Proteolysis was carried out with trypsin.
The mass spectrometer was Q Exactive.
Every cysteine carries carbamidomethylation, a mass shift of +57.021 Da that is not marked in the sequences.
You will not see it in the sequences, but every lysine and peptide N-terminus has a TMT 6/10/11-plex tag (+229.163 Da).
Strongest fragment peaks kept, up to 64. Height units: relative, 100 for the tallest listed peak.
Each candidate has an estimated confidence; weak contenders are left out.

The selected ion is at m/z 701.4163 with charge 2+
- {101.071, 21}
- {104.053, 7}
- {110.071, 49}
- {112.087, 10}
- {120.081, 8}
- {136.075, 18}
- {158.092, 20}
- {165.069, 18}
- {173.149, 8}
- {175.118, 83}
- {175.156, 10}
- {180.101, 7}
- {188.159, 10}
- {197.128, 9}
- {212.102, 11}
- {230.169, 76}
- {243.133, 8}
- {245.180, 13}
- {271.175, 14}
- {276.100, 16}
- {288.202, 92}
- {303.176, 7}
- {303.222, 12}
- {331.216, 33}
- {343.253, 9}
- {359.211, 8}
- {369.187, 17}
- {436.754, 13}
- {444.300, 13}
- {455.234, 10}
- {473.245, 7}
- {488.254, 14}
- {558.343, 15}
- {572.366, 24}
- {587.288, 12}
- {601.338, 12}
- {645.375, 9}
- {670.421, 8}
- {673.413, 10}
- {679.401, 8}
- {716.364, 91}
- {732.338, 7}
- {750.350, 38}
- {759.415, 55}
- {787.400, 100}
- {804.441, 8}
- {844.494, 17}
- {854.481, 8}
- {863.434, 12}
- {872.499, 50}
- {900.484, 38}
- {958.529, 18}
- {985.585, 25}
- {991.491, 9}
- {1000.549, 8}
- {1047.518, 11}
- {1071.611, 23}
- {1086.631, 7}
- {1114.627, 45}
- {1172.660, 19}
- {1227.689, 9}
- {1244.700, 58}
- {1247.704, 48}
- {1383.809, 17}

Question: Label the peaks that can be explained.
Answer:
ion	m/z
y1 +R	175.118
y2 +I	288.202
y7	844.494
y8 +N	958.529
y9 +L	1071.611
b1 +T	331.216
b2 +L	444.300
b3 +N	558.343
b4 +S	645.375
b5 +N	759.415
b6 +L	872.499
b7 +L	985.585
b8 +E	1114.627
y1-NH3	158.092
y2-NH3	271.175
a1	303.222
a8	1086.631
immonium R-NH3	112.087
tag ion	230.169

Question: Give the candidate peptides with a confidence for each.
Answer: TLNSNLLEIR (0.99)